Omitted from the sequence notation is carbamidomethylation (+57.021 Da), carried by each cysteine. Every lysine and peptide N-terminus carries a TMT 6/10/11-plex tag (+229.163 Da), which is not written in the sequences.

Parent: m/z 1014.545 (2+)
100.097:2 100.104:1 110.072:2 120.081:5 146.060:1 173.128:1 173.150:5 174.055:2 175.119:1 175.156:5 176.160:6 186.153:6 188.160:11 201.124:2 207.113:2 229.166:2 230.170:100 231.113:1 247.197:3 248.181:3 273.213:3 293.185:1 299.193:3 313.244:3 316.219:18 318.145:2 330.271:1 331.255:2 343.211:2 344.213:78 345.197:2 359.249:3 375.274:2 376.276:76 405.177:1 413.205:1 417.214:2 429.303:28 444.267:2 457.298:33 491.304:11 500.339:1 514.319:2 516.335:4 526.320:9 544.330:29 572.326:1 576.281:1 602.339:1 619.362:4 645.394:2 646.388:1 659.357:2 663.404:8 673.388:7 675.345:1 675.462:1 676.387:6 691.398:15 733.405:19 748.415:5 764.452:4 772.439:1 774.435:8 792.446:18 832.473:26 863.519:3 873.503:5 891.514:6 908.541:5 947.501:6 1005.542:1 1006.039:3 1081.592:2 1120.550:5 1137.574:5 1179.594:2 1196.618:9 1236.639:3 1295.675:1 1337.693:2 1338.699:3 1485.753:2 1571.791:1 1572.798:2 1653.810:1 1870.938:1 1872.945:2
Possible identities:
  NISFTVW[+3.9949]DVGGQDK [probable, 90%]
Modified residues: oxidation to kynurenine on W7; Theoretical neutral mass: 2027.0730 Da; Share of listed intensity explained: 84%; Bonds covered: 13 of 13; Precursor neutral mass: 2027.075 Da
Peak annotations:
120.08: F immonium
173.13: IS-CO internal
201.12: IS internal
230.17: cleaved tag
316.22: a(1)
344.21: b(1)
359.25: y(1)-NH3
376.28: y(1)
405.18: VW[+3.9949]D internal
429.30: a(2)
457.30: b(2)
491.30: y(2)
516.34: a(3)
526.32: b(3)-H2O
544.33: b(3)
602.34: y(3)-NH3
619.36: y(3)
659.36: y(4)-NH3
663.40: a(4)
673.39: b(4)-H2O
676.39: y(4)
691.40: b(4)
733.41: y(5)
764.45: a(5)
774.44: b(5)-H2O
792.45: b(5)
832.47: y(6)
863.52: a(6)
873.50: b(6)-H2O
891.51: b(6)
947.50: y(7)
1005.54: p-H2O++
1006.04: p-NH3++
1081.59: b(7)
1120.55: y(8)-NH3
1137.57: y(8)
1179.59: b(8)-NH3
1196.62: b(8)
1236.64: y(9)
1295.68: b(9)
1337.69: y(10)
1338.70: y(10) iso1
1571.79: y(12)
1572.80: y(12) iso1

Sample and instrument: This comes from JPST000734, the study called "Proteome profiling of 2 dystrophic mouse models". The origin of the sample is Mus musculus. The sample: strain: C57BL/6 background; material: tibialis anterior muscle; health: mixed: healthy and Duchenne muscular dystrophy models; multiplexed genotypes: wild type, mdx, mdx52 (3 mice each); fraction: IEF fraction 32. The proteins had been digested by trypsin. Acquisition details: instrument Q Exactive, fragmentation HCD.